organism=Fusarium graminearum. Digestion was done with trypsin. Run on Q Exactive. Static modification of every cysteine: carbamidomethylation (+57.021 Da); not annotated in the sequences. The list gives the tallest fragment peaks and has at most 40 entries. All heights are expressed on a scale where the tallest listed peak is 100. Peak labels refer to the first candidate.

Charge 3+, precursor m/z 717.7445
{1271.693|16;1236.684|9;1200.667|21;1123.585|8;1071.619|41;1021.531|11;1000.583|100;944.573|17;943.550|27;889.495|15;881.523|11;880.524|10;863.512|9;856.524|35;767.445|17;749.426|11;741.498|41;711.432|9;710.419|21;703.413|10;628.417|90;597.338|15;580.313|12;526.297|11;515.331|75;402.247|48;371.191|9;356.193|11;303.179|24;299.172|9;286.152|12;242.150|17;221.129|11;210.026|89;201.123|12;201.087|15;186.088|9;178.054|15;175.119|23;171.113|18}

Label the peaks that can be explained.
175.12 = y1 +R | 303.18 = y2 +Q | 402.25 = y3 +V | 515.33 = y4 +L | 628.42 = y5 +I | 741.50 = y6 +I | 856.52 = y7 +D | 943.55 = y8 +S | 1000.58 = y9 +G | 1071.62 = y10 +A | 1200.67 = y11 +E | 1271.69 = y12 +A | 171.11 = b2 +GI | 356.19 = b4 +GQ | 526.30 = b6 +AV | 597.34 = b7 +A | 710.42 = b8 +I | 767.45 = b9 +G | 880.52 = b10 +L | 286.15 = y2-NH3 | 580.31 = b7-NH3 | 749.43 = b9-H2O | 863.51 = b10-NH3 | 186.09 = int(GQ) | 201.09 = int(AE) | 242.15 = int(AVA) | 299.17 = int(IGQ) | 371.19 = int(GLAE) | 881.52 = b10 13C

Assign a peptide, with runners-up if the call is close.
GIGQAVAIGLAEAGSDIILVQR (prob. 99%)

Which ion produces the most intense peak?
The signal at m/z 1000.583 corresponds to y9, namely the last 9 residues (GSDIILVQR), charge 1+.

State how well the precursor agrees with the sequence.
Using the theoretical m/z of 717.7426, one obtains an error of +2.7 ppm.